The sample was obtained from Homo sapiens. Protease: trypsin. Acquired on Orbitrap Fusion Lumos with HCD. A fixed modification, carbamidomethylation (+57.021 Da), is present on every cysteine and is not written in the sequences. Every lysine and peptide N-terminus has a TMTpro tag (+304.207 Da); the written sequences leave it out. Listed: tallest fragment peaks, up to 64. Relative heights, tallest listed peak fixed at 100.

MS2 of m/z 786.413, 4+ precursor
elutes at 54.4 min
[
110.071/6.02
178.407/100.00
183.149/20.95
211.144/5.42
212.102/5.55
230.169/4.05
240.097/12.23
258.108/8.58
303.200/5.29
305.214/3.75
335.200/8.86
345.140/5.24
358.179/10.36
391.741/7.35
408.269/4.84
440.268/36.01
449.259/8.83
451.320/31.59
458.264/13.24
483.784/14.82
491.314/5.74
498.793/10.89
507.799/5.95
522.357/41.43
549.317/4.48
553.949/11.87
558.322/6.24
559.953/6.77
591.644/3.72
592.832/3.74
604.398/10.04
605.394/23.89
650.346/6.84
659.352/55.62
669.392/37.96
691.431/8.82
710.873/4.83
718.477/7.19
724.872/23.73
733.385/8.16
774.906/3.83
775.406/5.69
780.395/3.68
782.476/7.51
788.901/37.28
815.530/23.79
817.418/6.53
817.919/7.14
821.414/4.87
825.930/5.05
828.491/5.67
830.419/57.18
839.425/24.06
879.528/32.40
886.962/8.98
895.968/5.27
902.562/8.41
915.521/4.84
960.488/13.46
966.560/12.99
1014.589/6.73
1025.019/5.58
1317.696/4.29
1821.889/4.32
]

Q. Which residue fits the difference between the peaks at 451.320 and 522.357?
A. The spacing comes out at 71.037. That corresponds to alanine (A), residue mass 71.037.

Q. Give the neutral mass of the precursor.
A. The neutral mass is 3141.623 Da, from (m/z − 1.00728) × 4.

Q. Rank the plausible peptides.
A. SVISHSVTSDMQTIEQESPIM[Oxidation]AK (confidence 0.99)

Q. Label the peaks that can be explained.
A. 451.320 y1 +K, 522.357 y2 +A, 669.392 y3 +M[Oxidation], 335.200 y3 2+, 782.476 y4 +I, 391.741 y4 2+, 879.528 y5 +P, 440.268 y5 2+, 966.560 y6 +S, 483.784 y6 2+, 491.314 b2 +SV, 604.398 b3 +I, 691.431 b4 +S, 828.491 b5 +H, 915.521 b6 +S, 458.264 b6 2+, 1014.589 b7 +V, 507.799 b7 2+, 558.322 b8 2+ +T, 1317.696 b10 +SD, 659.352 b10 2+, 724.872 b11 2+ +M, 788.901 b12 2+ +Q, 839.425 b13 2+ +T, 895.968 b14 2+ +I, 960.488 b15 2+ +E, 605.394 y3-CH4SO, 303.200 y3-CH4SO 2+, 718.477 y4-CH4SO, 815.530 y5-CH4SO, 408.269 y5-CH4SO 2+, 902.562 y6-CH4SO, 775.406 y11-NH3 2+, 449.259 b6-H2O 2+, 498.793 b7-H2O 2+, 549.317 b8-H2O 2+, 592.832 b9-H2O 2+, 650.346 b10-H2O 2+, 780.395 b12-NH3 2+, 830.419 b13-H2O 2+, 886.962 b14-H2O 2+, 183.149 internal PI-CO, 211.144 internal PI, 240.097 internal EQ-H2O, 258.108 internal EQ, 345.140 internal QES, 358.179 internal PIM[Oxidation], 110.071 immonium H, 305.214 intact tag

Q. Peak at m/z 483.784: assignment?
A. The peak at m/z 483.784 comes from y6 2+, that is, the last 6 residues (SPIMAK), charge 2+.

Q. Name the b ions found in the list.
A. b2, b3, b4, b5, b6, b7, b8, b10, b11, b12, b13, b14 and b15.

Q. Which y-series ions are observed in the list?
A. y1, y2, y3, y4, y5 and y6.

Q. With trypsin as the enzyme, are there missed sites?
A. No site was missed.